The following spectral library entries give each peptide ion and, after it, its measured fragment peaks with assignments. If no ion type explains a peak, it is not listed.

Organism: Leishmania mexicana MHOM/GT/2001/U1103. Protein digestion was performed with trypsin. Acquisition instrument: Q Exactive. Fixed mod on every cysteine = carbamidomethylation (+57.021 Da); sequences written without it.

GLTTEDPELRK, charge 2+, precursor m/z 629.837
642.392 = 100 y5
129.102 = 59 y1-H2O
143.118 = 54 a2
171.113 = 28 b2
130.087 = 18 y1-NH3
757.421 = 17 y6
886.462 = 17 y7
987.512 = 17 y8
203.103 = 16 TT internal
185.092 = 16 TT-H2O internal
254.150 = 13 b3-H2O
147.113 = 13 y1
416.299 = 12 y3
1088.553 = 11 y9
272.159 = 9 b3
231.097 = 4 TE internal
355.199 = 3 b4-H2O
544.788 = 3 y9 2+
244.166 = 3 a3
346.123 = 3 TED internal
625.371 = 3 y5-NH3
Estimated confidence: 0.99